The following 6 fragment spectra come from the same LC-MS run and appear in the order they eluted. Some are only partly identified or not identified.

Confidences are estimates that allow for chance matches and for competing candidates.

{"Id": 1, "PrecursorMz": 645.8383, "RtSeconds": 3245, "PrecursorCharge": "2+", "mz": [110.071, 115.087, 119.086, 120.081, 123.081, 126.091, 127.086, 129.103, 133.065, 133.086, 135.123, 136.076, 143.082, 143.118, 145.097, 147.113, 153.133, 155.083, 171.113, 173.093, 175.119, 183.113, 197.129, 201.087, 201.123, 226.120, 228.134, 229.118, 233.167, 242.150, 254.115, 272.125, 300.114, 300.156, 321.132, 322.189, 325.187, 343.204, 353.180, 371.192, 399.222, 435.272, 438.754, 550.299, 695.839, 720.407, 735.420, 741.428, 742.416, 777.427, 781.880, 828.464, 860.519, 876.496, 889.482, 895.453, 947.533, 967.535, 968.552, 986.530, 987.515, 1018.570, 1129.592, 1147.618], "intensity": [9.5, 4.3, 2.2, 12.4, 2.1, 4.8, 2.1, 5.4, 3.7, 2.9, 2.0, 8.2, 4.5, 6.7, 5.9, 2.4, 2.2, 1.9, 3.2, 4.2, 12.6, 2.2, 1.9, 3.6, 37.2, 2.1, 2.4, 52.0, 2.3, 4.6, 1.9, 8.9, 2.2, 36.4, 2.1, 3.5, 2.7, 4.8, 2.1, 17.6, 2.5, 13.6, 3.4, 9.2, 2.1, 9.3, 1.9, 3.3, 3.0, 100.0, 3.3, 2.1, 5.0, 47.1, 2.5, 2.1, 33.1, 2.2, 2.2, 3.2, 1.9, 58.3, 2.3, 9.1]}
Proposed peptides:
1. VEAAVGK[Malonyl]DLFR 0.85
2. something unlisted 0.15
Elemental formula: C57H91N15O19; Monoisotopic mass: 1289.6616 Da; Share of listed intensity explained: 35%; Cleavages seen: 7 of 10; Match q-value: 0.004
Fragment matches:
mz,ion
175.119,y1
322.189,y2
435.272,y3
550.299,y4
229.118,b2
300.156,b3
371.192,b4
353.180,b4-H2O
201.123,a2
228.134,int AVG
242.150,int AAV
254.115,int EAA-H2O
272.125,int EAA
120.081,F immonium

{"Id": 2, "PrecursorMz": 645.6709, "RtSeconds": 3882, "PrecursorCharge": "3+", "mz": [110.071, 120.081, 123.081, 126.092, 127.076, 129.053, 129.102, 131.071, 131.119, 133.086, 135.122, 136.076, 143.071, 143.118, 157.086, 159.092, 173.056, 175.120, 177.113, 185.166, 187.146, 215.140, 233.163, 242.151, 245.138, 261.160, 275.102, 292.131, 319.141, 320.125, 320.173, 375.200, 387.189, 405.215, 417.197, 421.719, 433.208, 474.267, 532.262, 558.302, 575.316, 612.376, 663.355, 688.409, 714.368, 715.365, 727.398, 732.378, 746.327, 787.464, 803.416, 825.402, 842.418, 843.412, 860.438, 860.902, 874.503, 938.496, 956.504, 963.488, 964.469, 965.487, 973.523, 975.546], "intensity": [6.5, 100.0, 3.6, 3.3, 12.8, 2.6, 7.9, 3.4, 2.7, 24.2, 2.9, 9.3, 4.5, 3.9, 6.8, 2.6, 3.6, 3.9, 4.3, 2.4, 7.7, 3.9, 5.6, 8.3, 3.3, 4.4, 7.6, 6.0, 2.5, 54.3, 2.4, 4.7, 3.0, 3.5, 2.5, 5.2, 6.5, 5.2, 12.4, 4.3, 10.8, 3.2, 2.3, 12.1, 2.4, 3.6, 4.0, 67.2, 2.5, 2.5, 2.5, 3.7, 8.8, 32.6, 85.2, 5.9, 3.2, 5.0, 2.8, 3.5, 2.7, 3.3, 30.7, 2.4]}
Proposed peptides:
1. SDLTK[Malonyl]DITTSVLTVNNK 0.90
Elemental formula: C81H139N21O33; Monoisotopic mass: 1933.9844 Da; Share of listed intensity explained: 9%; Cleavages seen: 10 of 16; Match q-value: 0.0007
Fragment matches:
mz,ion
261.160,y2
375.200,y3
474.267,y4
575.316,y5
688.409,y6
787.464,y7
874.503,y8
975.546,y9
417.197,b4
746.327,b6
129.102,y1-H2O

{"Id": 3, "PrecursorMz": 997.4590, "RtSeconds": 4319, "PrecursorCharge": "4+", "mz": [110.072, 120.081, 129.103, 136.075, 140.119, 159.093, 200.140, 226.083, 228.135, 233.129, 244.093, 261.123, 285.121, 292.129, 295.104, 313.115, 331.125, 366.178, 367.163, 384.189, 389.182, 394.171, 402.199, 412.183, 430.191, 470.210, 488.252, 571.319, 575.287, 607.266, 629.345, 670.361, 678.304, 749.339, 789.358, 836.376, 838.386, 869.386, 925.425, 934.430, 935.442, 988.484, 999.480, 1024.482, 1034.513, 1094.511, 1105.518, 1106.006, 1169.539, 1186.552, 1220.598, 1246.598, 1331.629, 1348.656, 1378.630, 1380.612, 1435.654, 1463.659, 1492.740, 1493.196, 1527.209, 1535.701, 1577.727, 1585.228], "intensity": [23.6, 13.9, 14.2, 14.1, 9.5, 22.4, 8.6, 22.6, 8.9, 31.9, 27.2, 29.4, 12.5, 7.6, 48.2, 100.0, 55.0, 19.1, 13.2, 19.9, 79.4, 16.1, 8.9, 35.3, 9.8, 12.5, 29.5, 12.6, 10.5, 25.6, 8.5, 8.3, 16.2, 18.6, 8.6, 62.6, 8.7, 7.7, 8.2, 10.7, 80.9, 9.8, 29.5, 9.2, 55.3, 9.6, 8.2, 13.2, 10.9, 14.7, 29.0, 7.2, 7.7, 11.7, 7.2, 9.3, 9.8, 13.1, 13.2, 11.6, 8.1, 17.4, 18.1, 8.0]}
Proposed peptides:
1. ENSVPYQVSLNSGYHFC[Carbamidomethyl]GGSLINDQWVVSAAHC[Carbamidomethyl]YK 0.99
Elemental formula: C176H256N48O55S2; Monoisotopic mass: 3985.8152 Da; Share of listed intensity explained: 75%; Cleavages seen: 19 of 34; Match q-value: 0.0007
Fragment matches:
mz,ion
470.210,y3
607.266,y4
678.304,y5
749.339,y6
836.376,y7
935.442,y8
1034.513,y9
1220.598,y10
1348.656,y11
1463.659,y12
1577.727,y13
789.358,y13++
1378.630,y24++
1435.654,y25++
1535.701,y27++
1585.228,y28++
1186.552,y31+++
244.093,b2
331.125,b3
430.191,b4
838.386,b15++
129.103,y1-H2O
1331.629,y11-NH3
1527.209,y27-NH3++
226.083,b2-H2O
313.115,b3-H2O
412.183,b4-H2O
402.199,a4
200.140,int QV-CO
228.135,int QV
233.129,int PY-CO
261.123,int PY
292.129,int YQ
389.182,int PYQ
488.252,int VPYQ
575.287,int PYQVS
110.072,H immonium
120.081,F immonium
136.075,Y immonium
159.093,W immonium

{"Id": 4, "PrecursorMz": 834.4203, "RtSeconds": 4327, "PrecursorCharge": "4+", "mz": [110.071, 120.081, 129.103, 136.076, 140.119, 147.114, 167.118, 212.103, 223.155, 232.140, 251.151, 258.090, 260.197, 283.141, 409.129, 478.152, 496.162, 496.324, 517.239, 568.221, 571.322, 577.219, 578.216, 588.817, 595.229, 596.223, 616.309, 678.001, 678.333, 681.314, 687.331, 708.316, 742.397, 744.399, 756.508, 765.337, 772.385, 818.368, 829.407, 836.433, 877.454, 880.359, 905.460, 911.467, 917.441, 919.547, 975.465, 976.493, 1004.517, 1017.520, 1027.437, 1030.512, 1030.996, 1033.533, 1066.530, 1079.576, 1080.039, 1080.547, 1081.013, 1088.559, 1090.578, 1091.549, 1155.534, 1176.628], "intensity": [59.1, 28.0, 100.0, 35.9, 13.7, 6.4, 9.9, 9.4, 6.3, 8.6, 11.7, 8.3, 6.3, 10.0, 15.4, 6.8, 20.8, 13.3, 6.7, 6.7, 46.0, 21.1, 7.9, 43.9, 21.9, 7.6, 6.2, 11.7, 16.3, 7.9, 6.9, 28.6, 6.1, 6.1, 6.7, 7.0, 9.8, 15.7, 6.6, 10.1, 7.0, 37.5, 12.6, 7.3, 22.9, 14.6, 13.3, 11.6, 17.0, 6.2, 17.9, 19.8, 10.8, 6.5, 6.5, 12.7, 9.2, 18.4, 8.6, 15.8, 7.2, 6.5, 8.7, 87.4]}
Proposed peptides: no reliable match

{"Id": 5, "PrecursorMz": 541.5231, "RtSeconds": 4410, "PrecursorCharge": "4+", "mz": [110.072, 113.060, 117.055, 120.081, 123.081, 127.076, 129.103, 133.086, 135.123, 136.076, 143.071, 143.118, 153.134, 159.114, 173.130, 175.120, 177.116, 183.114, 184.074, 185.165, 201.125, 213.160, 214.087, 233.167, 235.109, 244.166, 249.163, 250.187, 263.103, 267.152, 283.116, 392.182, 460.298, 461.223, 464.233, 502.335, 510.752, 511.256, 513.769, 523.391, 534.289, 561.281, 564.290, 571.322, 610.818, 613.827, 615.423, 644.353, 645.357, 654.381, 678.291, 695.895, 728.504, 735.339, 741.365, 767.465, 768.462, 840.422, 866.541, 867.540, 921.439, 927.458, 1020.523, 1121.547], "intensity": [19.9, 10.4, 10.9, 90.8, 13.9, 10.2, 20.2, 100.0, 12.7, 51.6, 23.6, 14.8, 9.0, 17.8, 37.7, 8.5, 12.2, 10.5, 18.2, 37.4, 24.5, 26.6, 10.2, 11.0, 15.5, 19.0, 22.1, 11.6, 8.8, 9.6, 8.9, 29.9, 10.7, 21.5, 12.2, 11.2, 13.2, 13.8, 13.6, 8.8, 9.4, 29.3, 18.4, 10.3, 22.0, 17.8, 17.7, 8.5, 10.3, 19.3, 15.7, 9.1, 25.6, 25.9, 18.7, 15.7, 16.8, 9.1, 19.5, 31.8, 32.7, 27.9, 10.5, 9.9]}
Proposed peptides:
1. YLDFFSGIVTVSVGHC[Carbamidomethyl]HPK 0.90
Elemental formula: C100H147N25O27S; Monoisotopic mass: 2162.0619 Da; Share of listed intensity explained: 34%; Cleavages seen: 7 of 18; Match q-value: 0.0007
Fragment matches:
mz,ion
244.166,y2
735.339,y6
921.439,y8
461.223,y8++
1020.523,y9
510.752,y9++
1121.547,y10
561.281,y10++
610.818,y11++
392.182,b3
129.103,y1-H2O
249.163,a2
110.072,H immonium
120.081,F immonium
136.076,Y immonium
511.256,y9++ isotope

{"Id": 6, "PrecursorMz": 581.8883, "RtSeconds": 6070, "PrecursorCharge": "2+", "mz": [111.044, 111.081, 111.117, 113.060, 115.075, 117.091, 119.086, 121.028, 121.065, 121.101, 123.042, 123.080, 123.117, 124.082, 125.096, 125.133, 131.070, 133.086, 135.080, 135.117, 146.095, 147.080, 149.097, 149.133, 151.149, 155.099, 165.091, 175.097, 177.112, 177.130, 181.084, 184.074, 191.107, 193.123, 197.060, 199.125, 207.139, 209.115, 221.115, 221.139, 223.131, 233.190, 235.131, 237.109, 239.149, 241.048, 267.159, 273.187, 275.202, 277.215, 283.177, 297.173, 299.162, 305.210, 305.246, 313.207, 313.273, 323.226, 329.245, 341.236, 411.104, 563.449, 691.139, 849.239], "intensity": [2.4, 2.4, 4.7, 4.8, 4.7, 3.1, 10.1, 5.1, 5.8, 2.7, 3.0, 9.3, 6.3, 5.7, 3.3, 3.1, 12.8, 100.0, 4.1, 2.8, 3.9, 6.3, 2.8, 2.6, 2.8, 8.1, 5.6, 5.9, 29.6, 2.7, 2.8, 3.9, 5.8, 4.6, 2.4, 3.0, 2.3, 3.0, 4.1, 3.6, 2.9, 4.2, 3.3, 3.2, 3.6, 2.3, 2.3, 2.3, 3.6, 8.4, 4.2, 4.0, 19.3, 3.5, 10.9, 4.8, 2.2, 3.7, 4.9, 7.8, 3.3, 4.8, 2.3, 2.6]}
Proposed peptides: no confident match

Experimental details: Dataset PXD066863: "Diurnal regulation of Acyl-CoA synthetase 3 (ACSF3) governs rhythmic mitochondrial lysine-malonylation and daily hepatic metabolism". Sample origin: Mus musculus. The peptides come from proteins digested with trypsin. Acquisition: HCD on Orbitrap Exploris 480.